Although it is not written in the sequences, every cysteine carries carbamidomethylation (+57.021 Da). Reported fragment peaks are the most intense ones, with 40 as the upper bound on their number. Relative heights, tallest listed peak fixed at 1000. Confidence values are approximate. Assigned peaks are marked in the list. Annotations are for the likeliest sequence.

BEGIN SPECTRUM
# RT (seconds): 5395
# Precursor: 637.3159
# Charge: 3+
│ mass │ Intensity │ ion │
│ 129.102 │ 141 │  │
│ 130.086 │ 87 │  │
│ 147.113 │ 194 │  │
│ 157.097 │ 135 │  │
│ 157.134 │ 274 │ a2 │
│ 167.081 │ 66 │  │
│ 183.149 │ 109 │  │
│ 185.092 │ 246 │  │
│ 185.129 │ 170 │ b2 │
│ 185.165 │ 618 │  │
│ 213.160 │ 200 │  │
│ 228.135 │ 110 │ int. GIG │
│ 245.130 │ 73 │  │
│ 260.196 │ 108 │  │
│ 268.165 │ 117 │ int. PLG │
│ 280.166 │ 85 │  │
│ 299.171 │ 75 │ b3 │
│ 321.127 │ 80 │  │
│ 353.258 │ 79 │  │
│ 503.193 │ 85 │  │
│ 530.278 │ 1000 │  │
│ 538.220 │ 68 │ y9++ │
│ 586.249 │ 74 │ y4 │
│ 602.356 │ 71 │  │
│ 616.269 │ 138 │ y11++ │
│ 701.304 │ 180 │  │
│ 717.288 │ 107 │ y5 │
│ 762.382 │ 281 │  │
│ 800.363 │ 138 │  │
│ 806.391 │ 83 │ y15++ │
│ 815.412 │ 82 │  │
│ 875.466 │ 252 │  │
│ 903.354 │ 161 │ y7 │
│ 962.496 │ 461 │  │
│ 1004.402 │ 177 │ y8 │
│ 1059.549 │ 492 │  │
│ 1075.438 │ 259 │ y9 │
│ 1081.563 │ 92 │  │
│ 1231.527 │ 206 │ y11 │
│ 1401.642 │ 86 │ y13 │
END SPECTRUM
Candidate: ALNPLGIGVATGEMCHNR (almost certain)
Bonds covered: 9 of 17 | Observed mass: 1908.926 Da | Order not fixed by the main ion series: A1-L2, P4-L5, G6-I7, G8-V9, G12-E13, C15-R18

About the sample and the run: organism=Dreissena rostriformis bugensis. Experimental condition: material: digestive gland. Digestion enzyme: trypsin. The instrument used was Q Exactive HF-X.